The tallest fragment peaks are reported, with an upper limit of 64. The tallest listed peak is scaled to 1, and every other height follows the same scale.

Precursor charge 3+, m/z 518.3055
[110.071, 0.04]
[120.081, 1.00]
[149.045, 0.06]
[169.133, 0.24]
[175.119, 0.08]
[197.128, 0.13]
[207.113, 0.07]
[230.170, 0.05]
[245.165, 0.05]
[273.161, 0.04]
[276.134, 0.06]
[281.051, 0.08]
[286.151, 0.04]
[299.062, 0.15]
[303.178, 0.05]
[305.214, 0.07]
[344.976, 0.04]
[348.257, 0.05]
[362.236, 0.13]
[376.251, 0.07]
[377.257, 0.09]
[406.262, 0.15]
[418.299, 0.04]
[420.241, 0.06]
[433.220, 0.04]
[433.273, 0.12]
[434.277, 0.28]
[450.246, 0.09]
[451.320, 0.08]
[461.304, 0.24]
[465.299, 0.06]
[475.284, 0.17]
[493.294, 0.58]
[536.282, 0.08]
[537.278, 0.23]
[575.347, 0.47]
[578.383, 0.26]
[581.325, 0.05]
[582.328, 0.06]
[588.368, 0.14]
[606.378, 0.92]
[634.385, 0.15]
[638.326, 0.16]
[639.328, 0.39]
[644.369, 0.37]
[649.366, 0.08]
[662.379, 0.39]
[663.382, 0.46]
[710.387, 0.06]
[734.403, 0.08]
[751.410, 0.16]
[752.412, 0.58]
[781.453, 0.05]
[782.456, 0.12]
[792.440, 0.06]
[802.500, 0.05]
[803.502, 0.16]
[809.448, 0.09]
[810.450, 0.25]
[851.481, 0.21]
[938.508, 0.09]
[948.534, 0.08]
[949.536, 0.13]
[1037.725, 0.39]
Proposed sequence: (tmtpro)-TSIPVLTSFGAR
Confidence in the match: confident
Modified residues: a TMTpro tag on the N-terminus | Calculated mass: 1551.8945 Da | Precursor error: +0.1 ppm | Explained intensity: 38% | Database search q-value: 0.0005 | Protein: SRC kinase signaling inhibitor 1 (Srcin1, A0ABK0LBK2) | Location: 1459-1470 | Measured neutral mass: 1551.895 Da
Annotated peaks: 120.081 = imm F, 175.119 = y1, 276.134 = internal FGA, 286.151 = y3-NH3, 303.178 = y3, 305.214 = cleaved tag, 406.262 = b1, 433.220 = y4-NH3, 450.246 = y4, 465.299 = a2, 475.284 = b2-H2O, 493.294 = b2, 537.278 = y5, 578.383 = a3, 588.368 = b3-H2O, 606.378 = b3, 638.326 = y6, 751.410 = y7, 802.500 = b5

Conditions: Sample source (organism): Rattus norvegicus. Recorded for this sample: material: hippocampus; time: aged (70 weeks old at start); tmt mix: ethanol gavage and water gavage rats; fraction: 5. The protease here was trypsin. Recorded on Q Exactive HF.